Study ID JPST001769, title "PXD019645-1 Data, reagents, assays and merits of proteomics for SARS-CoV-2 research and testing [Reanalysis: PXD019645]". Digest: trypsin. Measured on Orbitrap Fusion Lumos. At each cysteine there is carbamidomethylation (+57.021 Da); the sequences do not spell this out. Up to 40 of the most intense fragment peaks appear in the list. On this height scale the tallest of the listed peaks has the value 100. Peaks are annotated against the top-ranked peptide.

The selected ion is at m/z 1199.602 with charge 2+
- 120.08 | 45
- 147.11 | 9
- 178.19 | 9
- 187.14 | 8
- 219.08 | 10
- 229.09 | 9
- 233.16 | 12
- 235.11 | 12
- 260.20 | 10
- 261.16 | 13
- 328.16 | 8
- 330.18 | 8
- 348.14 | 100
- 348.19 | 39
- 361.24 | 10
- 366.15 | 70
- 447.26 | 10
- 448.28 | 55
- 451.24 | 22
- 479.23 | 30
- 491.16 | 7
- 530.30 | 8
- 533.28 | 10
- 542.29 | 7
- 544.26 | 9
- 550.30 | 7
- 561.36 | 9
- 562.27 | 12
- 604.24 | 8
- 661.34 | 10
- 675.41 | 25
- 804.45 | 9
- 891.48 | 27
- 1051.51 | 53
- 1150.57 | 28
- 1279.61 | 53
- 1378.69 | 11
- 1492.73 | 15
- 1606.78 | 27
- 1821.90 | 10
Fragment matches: 147.11 [y1 +K]; 260.20 [y2 +L]; 361.24 [y3 +T]; 448.28 [y4 +S]; 561.36 [y5 +I]; 675.41 [y6 +N]; 804.45 [y7 +E]; 891.48 [y8 +S]; 1051.51 [y9 +C]; 1150.57 [y10 +V]; 1279.61 [y11 +E]; 1378.69 [y12 +V]; 1492.73 [y13 +N]; 1606.78 [y14 +N]; 219.08 [b2 +MS]; 366.15 [b3 +F]; 479.23 [b4 +L]; 348.14 [b3-H2O]; 661.34 [b6-H2O]; 451.24 [a4]; 229.09 [int NN]; 233.16 [int FL-CO]; 235.11 [int SF]; 261.16 [int FL]; 328.16 [int NNV]; 330.18 [int SFL-H2O]; 348.19 [int SFL]; 447.26 [int SFLV]; 491.16 [int CSEN]; 120.08 [imm(F)]
Match: MSFLVTLNNVEVCSENISTLK - 0.99
Monoisotopic mass: 2397.1920 Da | Explained intensity: 89% | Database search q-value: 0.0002 | Stretches of unproven order: M1-S2, V5-L7